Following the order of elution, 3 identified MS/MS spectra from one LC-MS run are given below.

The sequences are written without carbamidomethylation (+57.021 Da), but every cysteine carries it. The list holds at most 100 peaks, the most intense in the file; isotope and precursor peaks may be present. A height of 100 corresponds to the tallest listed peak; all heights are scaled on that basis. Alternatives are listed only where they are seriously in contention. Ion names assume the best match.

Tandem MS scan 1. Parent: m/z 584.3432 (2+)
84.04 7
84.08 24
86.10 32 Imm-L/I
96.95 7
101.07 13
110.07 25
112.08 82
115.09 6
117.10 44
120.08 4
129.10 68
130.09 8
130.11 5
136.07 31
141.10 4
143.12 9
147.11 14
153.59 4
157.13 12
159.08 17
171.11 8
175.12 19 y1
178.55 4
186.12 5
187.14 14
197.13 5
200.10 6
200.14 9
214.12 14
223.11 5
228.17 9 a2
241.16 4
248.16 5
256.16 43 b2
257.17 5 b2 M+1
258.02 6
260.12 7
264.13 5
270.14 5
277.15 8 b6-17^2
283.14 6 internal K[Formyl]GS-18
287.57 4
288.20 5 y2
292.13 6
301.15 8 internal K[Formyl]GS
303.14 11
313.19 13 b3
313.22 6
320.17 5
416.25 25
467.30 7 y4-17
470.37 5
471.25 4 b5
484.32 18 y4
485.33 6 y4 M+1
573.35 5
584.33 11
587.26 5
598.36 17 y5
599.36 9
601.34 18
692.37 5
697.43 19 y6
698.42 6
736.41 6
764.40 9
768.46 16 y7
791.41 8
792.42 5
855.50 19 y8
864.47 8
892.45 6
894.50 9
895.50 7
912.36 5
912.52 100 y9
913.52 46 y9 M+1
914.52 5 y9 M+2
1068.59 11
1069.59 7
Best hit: VK[Formyl]GSAVNPVLR - fairly confident, 85% or [Formyl]-VKGSAVNPVLR - doubtful, 5%
The doubt is over which residue is modified.
Calculated monoisotopic mass: 1166.6772 Da; Precursor mass error: -4.5 ppm; Species: Nitrospira moscoviensis; Observed mass: 1166.672 Da

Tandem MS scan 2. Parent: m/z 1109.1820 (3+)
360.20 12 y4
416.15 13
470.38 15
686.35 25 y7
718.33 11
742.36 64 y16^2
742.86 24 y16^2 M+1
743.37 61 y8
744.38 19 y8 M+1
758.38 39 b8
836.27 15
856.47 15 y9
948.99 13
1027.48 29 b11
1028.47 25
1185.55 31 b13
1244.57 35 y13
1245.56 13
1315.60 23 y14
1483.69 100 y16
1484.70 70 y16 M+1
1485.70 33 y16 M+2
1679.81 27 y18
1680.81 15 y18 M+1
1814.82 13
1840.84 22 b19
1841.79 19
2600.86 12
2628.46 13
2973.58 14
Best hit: AIRSEGGSPGDTGPTCTPVPAAGGNCLGPTQGGAR selected as M+2 - fairly confident, 90%
Calculated monoisotopic mass: 3322.5419 Da; Species: Nitrospira moscoviensis; Observed mass: 3324.524 Da (M+2 peak)

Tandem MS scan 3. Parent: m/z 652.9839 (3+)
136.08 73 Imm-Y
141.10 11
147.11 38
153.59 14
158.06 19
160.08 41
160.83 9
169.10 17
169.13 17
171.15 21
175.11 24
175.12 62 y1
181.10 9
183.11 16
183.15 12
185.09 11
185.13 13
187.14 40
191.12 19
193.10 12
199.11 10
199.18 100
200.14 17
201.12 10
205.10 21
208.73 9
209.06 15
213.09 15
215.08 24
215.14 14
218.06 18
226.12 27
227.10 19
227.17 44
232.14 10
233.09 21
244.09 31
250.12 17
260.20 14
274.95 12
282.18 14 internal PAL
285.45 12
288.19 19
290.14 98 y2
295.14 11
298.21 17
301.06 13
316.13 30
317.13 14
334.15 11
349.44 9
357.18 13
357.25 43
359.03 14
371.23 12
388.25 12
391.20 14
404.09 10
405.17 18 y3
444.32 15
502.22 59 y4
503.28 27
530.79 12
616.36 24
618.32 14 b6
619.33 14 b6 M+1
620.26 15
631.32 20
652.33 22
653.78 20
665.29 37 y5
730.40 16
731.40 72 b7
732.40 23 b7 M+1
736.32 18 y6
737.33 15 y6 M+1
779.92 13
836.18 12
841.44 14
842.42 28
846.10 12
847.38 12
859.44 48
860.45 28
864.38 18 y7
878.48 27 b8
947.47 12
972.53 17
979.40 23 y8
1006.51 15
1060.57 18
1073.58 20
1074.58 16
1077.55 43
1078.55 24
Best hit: KTGYPALFVDQAYPDDR selected as M+1 - confident, 99%
Calculated monoisotopic mass: 1954.9425 Da; Species: Nitrospira moscoviensis; Observed mass: 1955.930 Da (M+1 peak)

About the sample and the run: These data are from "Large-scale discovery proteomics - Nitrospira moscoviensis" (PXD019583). This sample is of Nitrospira moscoviensis origin. Sample details: run type: fraction series; strain: M-1; genome: NZ_CP011801.1; material: cells; medium: NOB mineral salts medium with nitrite; setting: membrane bioreactor, steady state; extract: soluble protein fraction, high pH reversed-phase fractionated; fraction: high pH fraction 4. Digestion: trypsin. MS used: Q Exactive.